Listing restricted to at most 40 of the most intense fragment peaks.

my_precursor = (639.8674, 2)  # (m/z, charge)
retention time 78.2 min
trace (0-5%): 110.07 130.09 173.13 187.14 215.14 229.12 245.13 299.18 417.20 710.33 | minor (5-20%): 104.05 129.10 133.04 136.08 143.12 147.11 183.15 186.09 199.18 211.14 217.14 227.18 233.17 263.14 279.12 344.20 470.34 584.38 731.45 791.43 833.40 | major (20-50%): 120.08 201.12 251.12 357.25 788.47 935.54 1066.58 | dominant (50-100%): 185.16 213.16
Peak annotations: 147.11 = y1 +K, 357.25 = y3 +PI, 470.34 = y4 +L, 584.38 = y5 +N, 731.45 = y6 +F, 788.47 = y7 +G, 935.54 = y8 +F, 1066.58 = y9 +M, 213.16 = b2 +VI, 344.20 = b3 +M, 129.10 = y1-H2O, 130.09 = y1-NH3, 185.16 = a2, 183.15 = int. LP-CO, 211.14 = int. LP, 217.14 = int. IM-CO, 245.13 = int. IM, 251.12 = int. MF-CO, 279.12 = int. MF, 104.05 = imm. M, 120.08 = imm. F
ID: VIMFGFNLPIK
Est. probability: 99%
Modifications: none
Monoisotopic mass: 1277.7206 Da
Backbone bonds with an ion: 8 of 10
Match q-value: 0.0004
Taxon: Psylliodes chrysocephalus
Neutral mass: 1277.720 Da
Order taken from the database: V1-I2, P9-I10

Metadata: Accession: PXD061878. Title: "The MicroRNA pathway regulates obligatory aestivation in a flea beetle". The sample derives from Psylliodes chrysocephalus. The proteins underwent trypsin digestion. MS instrument: Q Exactive | fragmentation: HCD.